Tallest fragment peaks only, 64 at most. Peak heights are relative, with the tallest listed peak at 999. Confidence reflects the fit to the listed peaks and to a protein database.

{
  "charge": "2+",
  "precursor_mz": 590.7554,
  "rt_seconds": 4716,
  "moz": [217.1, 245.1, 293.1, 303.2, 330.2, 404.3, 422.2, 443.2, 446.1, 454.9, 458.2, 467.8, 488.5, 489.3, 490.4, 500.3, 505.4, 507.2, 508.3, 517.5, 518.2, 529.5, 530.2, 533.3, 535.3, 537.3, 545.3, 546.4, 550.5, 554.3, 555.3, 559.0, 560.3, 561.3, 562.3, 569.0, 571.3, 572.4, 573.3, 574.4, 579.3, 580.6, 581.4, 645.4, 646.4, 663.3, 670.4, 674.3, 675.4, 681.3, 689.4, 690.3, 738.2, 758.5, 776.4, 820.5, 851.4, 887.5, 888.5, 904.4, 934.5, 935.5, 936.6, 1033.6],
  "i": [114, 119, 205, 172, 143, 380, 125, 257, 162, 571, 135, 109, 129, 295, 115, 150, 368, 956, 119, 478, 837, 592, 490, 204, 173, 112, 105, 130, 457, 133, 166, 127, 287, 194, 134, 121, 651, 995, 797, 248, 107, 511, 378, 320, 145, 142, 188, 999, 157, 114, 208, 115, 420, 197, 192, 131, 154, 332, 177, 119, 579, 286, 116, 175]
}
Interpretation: SELLGC(pam)TEEE, fairly confident, 90%
Chemical formula: C47H77N11O22S | Error: -0.2 ppm | Cleavages seen: 7 of 9 | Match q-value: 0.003 | Source protein: EGF-like repeat and discoidin I-like domain-containing protein 3 (EDIL3, O43854) | Protein positions: 471-480 | Species: Homo sapiens | Order not fixed by the main ion series: S1-E2, T7-E8
Explained peaks:
* 674.3 = b6
* 507.2 = y4
* 738.2 = y6
* 443.2 = b4
* 1033.6 = b9
* 675.4 = b6 iso1
* 851.4 = y7
* 500.3 = b5
* 330.2 = b3
* 508.3 = y4 iso1
* 904.4 = b8
* 681.3 = y5
* 217.1 = b2

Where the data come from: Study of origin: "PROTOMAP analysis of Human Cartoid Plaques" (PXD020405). Sample origin: Homo sapiens. Recorded for this sample: material: carotid atherosclerotic plaque tissue; clinical group: carotid atherosclerosis; method: SDS-PAGE in-gel tryptic digest, label-free LC-MS/MS; fraction: gel band 9. enzyme=trypsin. Fragmentation was carried out by CID. Fragment masses are of low resolution, good to about 0.5 m/z.